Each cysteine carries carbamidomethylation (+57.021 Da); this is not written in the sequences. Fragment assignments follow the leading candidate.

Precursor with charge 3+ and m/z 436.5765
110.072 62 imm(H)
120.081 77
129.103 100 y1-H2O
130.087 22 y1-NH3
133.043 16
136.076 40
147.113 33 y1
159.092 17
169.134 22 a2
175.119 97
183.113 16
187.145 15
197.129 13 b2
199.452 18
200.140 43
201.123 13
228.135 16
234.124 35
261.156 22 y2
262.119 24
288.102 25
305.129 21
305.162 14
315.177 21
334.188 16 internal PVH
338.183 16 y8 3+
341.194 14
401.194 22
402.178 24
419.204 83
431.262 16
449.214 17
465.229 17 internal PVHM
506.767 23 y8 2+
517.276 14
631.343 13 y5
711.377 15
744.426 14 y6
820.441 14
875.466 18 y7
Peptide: VPVHMIEQINK
Probability correct: 90%
Modified residues: none | Elemental formula: C58H98N16O16S | Calculated mass: 1306.7067 Da | Bonds covered: 7 of 10 | Neutral mass: 1306.708 Da | Residues whose order the peaks leave open: V1-P2, E7-I9

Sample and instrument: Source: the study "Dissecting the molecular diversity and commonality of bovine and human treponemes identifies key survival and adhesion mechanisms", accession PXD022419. Sample details: organism: Treponema phagedenis; material: cell pellet. Proteins were cut into peptides with trypsin. Spectra were acquired on Q Exactive.